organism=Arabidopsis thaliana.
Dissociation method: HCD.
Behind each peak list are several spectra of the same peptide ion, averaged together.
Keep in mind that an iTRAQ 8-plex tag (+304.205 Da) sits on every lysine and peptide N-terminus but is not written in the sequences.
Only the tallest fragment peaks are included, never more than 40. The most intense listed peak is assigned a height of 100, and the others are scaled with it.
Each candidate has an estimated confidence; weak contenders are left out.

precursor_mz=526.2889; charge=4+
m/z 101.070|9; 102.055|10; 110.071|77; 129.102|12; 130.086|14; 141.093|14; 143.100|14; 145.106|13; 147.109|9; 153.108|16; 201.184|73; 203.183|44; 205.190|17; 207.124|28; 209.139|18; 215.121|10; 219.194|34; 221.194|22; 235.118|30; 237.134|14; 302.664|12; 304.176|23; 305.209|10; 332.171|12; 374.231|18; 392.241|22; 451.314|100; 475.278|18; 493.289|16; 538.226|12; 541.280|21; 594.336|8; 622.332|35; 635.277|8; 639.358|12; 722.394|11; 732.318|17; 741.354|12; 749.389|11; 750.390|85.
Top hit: STEQPPHVEGDAVK
Assignment confidence: 99%
Formula: C77[13C]14H148N24[15N]2O30
Bond coverage: 7 of 13
Protein: Chloroplast stem-loop binding protein of 41 kDa a, chloroplastic (CSP41A, Q9LYA9)
Location: 198-211
Organism: Arabidopsis thaliana
Residues whose order the peaks leave open: P5-H7, V8-D11, A12-V13
Peak labels: 451.31 is y1; 750.39 is b4; 110.07 is immonium H; 622.33 is b3; 235.12 is internal PH; 207.12 is internal PH-CO; 392.24 is b1; 541.28 is b7^2; 209.14 is internal HV-CO; 475.28 is b2-H2O; 493.29 is b2; 237.13 is internal HV; 741.35 is b11^2; 332.17 is internal PPH; 722.39 is a4; 102.06 is immonium E; 305.21 is intact tag; 101.07 is immonium Q; 594.34 is a3; 635.28 is internal PHVEGD